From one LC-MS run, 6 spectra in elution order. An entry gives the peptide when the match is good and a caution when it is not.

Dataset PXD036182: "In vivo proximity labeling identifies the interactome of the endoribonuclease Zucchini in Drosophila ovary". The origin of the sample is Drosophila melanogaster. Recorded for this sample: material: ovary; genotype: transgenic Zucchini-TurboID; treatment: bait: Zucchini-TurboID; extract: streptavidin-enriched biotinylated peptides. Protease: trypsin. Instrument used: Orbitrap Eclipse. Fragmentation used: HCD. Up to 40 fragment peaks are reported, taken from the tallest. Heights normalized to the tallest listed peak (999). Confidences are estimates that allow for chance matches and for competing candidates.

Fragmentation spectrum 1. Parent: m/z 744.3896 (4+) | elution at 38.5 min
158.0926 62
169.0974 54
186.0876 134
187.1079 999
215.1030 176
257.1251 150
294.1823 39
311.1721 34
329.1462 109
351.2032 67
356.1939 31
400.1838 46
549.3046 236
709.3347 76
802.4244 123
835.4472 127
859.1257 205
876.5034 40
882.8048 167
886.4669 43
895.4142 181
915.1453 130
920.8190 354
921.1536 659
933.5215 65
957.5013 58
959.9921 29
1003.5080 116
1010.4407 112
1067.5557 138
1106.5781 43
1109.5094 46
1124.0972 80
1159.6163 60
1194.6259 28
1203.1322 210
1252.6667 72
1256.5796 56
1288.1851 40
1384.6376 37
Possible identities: {"DVNAAVSAIKSKRHIQFVDWC[Carbamidomethyl]PTGFK": "very strong, 99%"}
Fragment ions:
158.0926	NA-CO internal
186.0876	NA internal
187.1079	a2
215.1030	b2
257.1251	NAA internal
294.1823	y2
329.1462	b3
351.2032	y3
356.1939	VNAA internal
400.1838	b4
549.3046	y5
709.3347	y6
802.4244	y20³⁺
835.4472	y21³⁺
859.1257	y22³⁺
882.8048	y23³⁺
895.4142	y7
920.8190	y24³⁺
921.1536	y24³⁺ M+1
933.5215	b17²⁺
959.9921	y15²⁺
1003.5080	y16²⁺
1010.4407	y8
1067.5557	y17²⁺
1109.5094	y9
1124.0972	y18²⁺
1159.6163	y19²⁺
1194.6259	y20-NH3²⁺
1203.1322	y20²⁺
1252.6667	y21²⁺
1256.5796	y10
1288.1851	y22²⁺
1384.6376	y11

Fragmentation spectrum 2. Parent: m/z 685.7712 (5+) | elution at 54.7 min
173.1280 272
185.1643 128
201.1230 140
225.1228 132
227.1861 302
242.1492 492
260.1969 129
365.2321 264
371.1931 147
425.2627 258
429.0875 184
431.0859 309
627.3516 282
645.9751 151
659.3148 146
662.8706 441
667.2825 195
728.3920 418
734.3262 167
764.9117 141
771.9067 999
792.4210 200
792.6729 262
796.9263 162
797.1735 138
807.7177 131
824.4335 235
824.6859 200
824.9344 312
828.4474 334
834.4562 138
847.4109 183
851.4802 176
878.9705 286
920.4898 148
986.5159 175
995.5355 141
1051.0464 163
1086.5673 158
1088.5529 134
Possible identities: {"IQEAGTEVVKAKAGAGSATLSMAYAGARFAGSLLK": "strong, 90%"}
Fragment ions:
173.1280	LS-CO internal
201.1230	LS internal
225.1228	b2-NH3
242.1492	b2
260.1969	y2
371.1931	b3
627.3516	y12²⁺
662.8706	y13²⁺
728.3920	y14²⁺
771.9067	y15²⁺
828.4474	y16²⁺
878.9705	y17²⁺
986.5159	y20²⁺
1051.0464	b22²⁺
1086.5673	b23²⁺

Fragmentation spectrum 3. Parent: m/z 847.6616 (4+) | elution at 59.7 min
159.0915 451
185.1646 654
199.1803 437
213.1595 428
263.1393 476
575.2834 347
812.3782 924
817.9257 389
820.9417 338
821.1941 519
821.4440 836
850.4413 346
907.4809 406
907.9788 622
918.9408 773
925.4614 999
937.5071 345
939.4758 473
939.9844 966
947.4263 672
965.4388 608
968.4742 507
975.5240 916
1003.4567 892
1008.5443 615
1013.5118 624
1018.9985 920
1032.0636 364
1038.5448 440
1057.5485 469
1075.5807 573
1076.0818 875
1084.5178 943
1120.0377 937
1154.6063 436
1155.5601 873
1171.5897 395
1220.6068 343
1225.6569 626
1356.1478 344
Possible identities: {"LPYATMGSGSLAAMTVFESRWKPDLSEEEGK": "strong, 90%"}
Fragment ions:
159.0915	imm(W)
918.9408	y15²⁺
947.4263	b10-H2O
965.4388	b10
968.4742	y16²⁺
1003.4567	y9
1018.9985	y17²⁺
1084.5178	y18²⁺
1120.0377	y19²⁺
1155.5601	y20²⁺
1220.6068	b13
1356.1478	y25²⁺

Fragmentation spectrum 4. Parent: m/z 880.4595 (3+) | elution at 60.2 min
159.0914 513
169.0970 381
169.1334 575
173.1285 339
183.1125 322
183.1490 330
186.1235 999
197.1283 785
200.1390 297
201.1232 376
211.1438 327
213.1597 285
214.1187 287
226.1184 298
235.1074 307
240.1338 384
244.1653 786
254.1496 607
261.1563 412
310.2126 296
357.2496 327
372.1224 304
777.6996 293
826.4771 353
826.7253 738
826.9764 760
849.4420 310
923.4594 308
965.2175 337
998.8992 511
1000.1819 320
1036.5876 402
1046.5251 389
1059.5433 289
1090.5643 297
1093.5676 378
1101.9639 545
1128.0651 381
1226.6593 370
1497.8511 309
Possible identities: {"LSAIYGGTYMLDKPIDEIVLGEGGK": "weak, 60%", "another sequence or form": "weak, 40%"}
Fragment ions:
173.1285	a2
183.1125	b2-H2O
186.1235	y2-H2O
201.1232	b2
244.1653	a3
254.1496	b3-H2O
261.1563	y3
1046.5251	y20²⁺
1128.0651	y21²⁺
1226.6593	y12

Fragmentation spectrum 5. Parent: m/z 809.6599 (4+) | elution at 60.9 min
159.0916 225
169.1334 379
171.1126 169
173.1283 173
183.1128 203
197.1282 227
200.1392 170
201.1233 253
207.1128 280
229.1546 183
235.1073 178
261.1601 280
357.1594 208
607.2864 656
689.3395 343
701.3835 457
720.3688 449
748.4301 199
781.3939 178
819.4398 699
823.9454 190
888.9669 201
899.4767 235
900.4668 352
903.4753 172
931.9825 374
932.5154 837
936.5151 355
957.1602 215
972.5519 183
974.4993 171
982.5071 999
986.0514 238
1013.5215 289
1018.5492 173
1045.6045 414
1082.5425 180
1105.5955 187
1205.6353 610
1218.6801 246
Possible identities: {"AVYAHFPINC[Carbamidomethyl]VTSENNTVIEIRNFLGEK": "strong, 90%"}
Fragment ions:
171.1126	b2
689.3395	b6
701.3835	y12-NH3²⁺
823.9454	y14²⁺
899.4767	b8
931.9825	y16²⁺
982.5071	y17²⁺
1013.5215	b9
1105.5955	y9
1218.6801	y10

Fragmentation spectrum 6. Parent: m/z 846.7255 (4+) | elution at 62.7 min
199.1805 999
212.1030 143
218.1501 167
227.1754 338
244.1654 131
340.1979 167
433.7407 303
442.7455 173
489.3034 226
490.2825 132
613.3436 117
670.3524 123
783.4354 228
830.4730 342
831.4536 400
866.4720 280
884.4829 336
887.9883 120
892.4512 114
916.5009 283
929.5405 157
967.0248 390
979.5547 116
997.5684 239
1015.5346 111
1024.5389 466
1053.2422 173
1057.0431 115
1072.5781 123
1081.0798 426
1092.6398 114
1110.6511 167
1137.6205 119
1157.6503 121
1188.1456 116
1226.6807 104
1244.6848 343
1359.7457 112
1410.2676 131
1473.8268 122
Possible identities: {"LIPNKTAGTLTIIDTGIGMTKSDLVNNLGTIAK": "very strong, 99%"}
Fragment ions:
199.1805	a2
212.1030	PN internal
218.1501	y2
227.1754	b2
340.1979	PNK internal
489.3034	y5
830.4730	y8
831.4536	y16²⁺
887.9883	y17²⁺
916.5009	y18²⁺
929.5405	y9
967.0248	y19²⁺
1015.5346	y20-H2O²⁺
1024.5389	y20²⁺
1053.2422	y31³⁺
1081.0798	y21²⁺
1092.6398	b11-H2O
1110.6511	b11
1137.6205	y22²⁺
1157.6503	y11
1188.1456	y23²⁺
1226.6807	y12-H2O
1244.6848	y12
1473.8268	y14